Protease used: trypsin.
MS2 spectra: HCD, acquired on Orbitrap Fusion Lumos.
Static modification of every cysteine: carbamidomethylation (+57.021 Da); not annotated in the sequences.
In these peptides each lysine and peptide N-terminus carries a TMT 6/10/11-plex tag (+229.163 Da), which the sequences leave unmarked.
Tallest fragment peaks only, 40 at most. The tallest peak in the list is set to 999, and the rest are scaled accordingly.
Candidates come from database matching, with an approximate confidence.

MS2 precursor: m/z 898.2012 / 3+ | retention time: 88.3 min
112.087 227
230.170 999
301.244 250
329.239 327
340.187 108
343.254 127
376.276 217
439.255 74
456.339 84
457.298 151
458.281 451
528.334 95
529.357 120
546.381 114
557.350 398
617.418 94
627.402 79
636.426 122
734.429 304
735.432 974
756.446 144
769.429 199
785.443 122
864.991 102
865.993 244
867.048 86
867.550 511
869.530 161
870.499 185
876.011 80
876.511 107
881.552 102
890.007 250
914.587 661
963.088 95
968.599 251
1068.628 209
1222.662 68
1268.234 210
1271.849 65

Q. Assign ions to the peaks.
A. whole tag (230.170), a1 (301.244), b1 (329.239), y1 (376.276), b2 (458.281), a3 (529.357), y3 (546.381), b3 (557.350), y4 (617.418), y8^2 (636.426), b5 (769.429), b11^2 (890.007), y7 (914.587), y15^2 (1068.628), y8 (1271.849)

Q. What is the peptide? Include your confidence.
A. VEVPDYTQFLKPSLAGIK - 99%

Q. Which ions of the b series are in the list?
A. b1, b2, b3, b5 and b11.

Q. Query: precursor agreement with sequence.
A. The calculated m/z comes out at 898.2013, for an error of -0.1 ppm.

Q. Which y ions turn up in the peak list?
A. y1, y3, y4, y7, y8 and y15.